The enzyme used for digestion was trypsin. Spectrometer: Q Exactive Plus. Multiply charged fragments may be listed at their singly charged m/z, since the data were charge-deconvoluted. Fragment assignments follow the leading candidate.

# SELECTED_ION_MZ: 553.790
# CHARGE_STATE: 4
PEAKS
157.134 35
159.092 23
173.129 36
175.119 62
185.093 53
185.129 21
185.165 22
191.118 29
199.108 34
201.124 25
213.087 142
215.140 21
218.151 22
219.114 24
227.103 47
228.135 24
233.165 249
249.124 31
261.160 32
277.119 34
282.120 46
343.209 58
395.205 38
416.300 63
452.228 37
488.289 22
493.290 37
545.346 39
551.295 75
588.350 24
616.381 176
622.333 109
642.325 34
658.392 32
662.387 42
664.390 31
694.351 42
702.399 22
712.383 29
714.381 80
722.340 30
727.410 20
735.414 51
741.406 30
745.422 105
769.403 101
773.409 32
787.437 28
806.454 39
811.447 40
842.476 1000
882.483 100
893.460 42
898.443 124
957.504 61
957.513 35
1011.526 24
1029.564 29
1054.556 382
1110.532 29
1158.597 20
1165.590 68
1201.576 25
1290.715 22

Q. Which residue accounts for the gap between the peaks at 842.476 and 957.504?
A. The interval measures 115.028 and matches aspartate (D), residue mass 115.027.

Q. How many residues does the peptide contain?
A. The peptide is 20 residues long.

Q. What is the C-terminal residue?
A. Lysine, written K.

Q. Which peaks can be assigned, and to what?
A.
y3 +IRK: 416.300
y4 +E: 545.346
y5 +A: 616.381
y6 +E: 745.422
y7 +P: 842.476
y8 +D: 957.504
y9 +P: 1054.556
y10³⁺ +E: 395.205
b2 +FI: 261.160
b7: 712.383
b8 +V: 811.447
b9 +A: 882.483
b10 +F: 1029.564
b11 +E: 1158.597
y6-H2O: 727.410
y10-H2O: 1165.590
a2: 233.165
internal PD-CO: 185.093
internal AF-CO: 191.118
internal EP-CO: 199.108
internal PD: 213.087
internal AF: 219.114
internal EP: 227.103
internal GVA: 228.135
internal FE-CO: 249.124
internal FE: 277.119
internal GSH: 282.120

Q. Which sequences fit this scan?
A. FIGSHLGVAFEPDPEAEIRK
Confidence: 99%

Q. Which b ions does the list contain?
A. b2, b7, b8, b9, b10 and b11.